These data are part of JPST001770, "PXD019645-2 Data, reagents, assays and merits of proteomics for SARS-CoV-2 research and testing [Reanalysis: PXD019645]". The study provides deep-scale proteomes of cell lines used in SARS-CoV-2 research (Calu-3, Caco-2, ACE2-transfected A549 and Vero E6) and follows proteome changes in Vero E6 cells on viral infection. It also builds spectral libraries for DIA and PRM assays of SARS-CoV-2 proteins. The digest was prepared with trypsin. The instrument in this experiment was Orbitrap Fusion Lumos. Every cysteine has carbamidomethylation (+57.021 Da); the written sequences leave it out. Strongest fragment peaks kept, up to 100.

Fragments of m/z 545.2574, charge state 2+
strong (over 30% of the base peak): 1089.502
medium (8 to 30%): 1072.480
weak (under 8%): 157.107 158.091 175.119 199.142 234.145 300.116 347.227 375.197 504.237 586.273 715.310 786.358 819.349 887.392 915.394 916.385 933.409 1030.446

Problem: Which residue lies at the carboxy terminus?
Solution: R, that is, arginine.

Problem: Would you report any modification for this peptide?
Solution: No, nothing to report.

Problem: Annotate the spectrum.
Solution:
m/z 175.119: y1+ +R
m/z 375.197: y3+ +AE
m/z 504.237: y4+ +E
m/z 819.349: y6+ +WE
m/z 933.409: y7+ +N
m/z 586.273: b4+
m/z 715.310: b5+ +E
m/z 786.358: b6+ +A
m/z 915.394: b7+ +E
m/z 157.107: y1-H2O+
m/z 158.091: y1-NH3+
m/z 916.385: y7-NH3+
m/z 1089.502: p+

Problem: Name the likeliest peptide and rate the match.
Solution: RNWEEAER
ID confidence: confident, 99%
Alternative assignments: nothing close

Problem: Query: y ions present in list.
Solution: y1, y3, y4, y6 and y7.